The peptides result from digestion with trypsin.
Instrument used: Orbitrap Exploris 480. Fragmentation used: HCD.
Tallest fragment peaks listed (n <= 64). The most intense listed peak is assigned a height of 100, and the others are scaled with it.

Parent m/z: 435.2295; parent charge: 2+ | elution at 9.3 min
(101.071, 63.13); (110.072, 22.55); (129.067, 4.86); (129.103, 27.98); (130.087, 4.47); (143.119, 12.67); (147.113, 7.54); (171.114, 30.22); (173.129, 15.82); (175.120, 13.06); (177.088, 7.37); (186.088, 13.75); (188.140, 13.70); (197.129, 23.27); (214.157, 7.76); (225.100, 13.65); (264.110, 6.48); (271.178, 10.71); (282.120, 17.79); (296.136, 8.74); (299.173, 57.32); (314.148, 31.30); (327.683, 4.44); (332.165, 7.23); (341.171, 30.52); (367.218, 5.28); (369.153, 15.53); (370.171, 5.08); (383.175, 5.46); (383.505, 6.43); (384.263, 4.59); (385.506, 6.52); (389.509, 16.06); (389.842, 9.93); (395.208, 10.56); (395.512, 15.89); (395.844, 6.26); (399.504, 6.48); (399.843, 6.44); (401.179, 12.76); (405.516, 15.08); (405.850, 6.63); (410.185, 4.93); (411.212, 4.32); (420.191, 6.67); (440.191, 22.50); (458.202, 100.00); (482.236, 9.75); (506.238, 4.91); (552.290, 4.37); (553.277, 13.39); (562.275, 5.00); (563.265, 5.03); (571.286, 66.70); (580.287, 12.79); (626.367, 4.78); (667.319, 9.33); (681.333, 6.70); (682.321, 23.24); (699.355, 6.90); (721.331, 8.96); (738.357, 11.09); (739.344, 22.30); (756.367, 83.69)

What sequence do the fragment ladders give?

The precursor ion (m/z 435.2295, charge 2+) has a neutral mass of 868.444 Da.

Starting from water plus a proton (19.018), the y series reads from the C-terminus:
y2 177.088: +158.070 = a gap that could be A + S, or G + T
y3 314.148: +137.060 = H
y4 401.179: +87.031 = S
y5 458.202: +57.023 = G
y6 571.286: +113.084 = L/I
y8 756.367: +185.081 = a gap that could be A + N, or G + Q
MH+ exceeds the last y ion by 113.08, corresponding to L/I

b series from the N-terminal end, starting value H+ (1.007):
b2 171.114: +170.107 = a gap that could be A + V, or G + L/I
b3 299.173: +128.059 = Q

b 171.114 plus y 756.367 differs from the neutral mass plus two protons by 57.02 = G

That gives LGQLGSH{158.070}; these steps do not settle the rest. Leu and Ile weigh the same, so both are written L.

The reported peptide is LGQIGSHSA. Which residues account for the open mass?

Gap 158.070 -> SA (158.069)
The whole peptide comes to 868.440 Da, against 868.444 measured.

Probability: 99%
Interpreted peaks: 101.071 is imm Q; 110.072 is imm H; 143.119 is a(2); 171.114 is b(2); 177.088 is y(2); 186.088 is int GQ; 225.100 is int SH; 264.110 is int GSH-H2O; 271.178 is a(3); 282.120 is int GSH; 296.136 is y(3)-H2O; 299.173 is b(3); 314.148 is y(3); 341.171 is y(7)-H2O++; 369.153 is int GSHS; 370.171 is y(8)-NH3++; 395.208 is int IGSH; 401.179 is y(4); 440.191 is y(5)-H2O; 458.202 is y(5); 553.277 is y(6)-H2O; 571.286 is y(6); 681.333 is y(7)-H2O; 682.321 is y(7)-NH3; 738.357 is y(8)-H2O; 739.344 is y(8)-NH3; 756.367 is y(8)